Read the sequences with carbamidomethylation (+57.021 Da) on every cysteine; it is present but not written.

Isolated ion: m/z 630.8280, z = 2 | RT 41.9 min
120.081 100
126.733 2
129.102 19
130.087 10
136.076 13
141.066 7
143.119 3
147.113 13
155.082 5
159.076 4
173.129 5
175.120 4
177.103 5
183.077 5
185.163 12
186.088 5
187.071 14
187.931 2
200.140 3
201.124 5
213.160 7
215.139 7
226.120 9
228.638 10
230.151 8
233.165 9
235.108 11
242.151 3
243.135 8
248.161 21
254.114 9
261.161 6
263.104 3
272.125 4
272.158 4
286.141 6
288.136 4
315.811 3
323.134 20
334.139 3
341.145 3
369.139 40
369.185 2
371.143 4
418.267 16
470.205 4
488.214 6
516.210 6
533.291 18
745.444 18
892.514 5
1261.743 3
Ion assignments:
147.113  y1
248.161  y2
418.267  y4
533.291  y5
745.444  y7
892.514  y8
183.077  b2
254.114  b3
369.139  b4
516.210  b5
129.102  y1-H2O
130.087  y1-NH3
230.151  y2-H2O
155.082  a2
226.120  a3
341.145  a4
488.214  a5
159.076  internal AD-CO
185.163  internal LV-CO
187.071  internal AD
213.160  internal LV
215.139  internal LT
233.165  internal FL-CO
235.108  internal DF-CO
261.161  internal FL
263.104  internal DF
272.125  internal VDG
272.158  internal GLT
286.141  internal DGL
334.139  internal ADF
120.081  imm F
Assignment: (-17.03)-QAADFLVDGLTK
Reliability: 0.99
Lower-ranked matches: n/a
Modifications: cyclisation to pyroglutamate on the N-terminus; Calculated monoisotopic mass: 1259.6398 Da; Precursor error: +1.3 ppm; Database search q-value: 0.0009; Order not shown by the fragments: Q1-A2, L6-V7, G9-L10

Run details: The peptides come from proteins digested with trypsin. Spectra from Q Exactive HF, fragmentation method HCD.